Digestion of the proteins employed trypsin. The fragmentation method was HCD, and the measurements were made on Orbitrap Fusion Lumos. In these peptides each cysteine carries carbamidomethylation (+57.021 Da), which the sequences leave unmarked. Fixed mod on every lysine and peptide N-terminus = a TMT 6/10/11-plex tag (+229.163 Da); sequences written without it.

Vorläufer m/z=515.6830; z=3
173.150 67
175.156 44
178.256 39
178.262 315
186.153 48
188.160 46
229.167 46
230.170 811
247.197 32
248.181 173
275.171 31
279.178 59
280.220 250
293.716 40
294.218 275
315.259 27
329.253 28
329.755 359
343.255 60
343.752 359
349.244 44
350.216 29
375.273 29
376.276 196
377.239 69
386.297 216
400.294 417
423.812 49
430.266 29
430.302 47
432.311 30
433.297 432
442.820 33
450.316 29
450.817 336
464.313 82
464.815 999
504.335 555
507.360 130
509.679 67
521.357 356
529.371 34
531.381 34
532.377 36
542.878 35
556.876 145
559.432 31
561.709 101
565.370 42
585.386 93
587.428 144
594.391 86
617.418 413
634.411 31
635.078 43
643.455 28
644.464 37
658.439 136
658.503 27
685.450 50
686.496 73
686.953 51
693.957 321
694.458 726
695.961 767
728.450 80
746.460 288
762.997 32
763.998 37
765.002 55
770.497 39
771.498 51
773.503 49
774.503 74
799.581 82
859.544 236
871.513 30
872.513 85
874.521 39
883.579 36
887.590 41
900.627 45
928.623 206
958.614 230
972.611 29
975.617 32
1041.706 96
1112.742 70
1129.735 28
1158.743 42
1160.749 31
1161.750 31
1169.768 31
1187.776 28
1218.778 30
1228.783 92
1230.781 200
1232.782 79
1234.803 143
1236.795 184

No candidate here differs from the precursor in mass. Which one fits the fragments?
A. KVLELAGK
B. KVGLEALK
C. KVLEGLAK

The answer is A. How many b and y ions match? 21 for A, 9 for B and 15 for C.

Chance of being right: 0.99
Fragment assignments: 230.170 whole tag, 294.218 b1^2, 343.752 b2^2, 376.276 y1, 400.294 b3^2, 433.297 y2, 464.815 b4^2, 504.335 y3, 509.679 parent-H2O^3, 521.357 b5^2, 556.876 b6^2, 559.432 a1, 585.386 b7^2, 587.428 b1, 617.418 y4, 658.503 a2, 686.496 b2, 728.450 y5-H2O, 746.460 y5, 799.581 b3, 859.544 y6, 900.627 a4, 928.623 b4, 958.614 y7, 1041.706 b5, 1112.742 b6, 1169.768 b7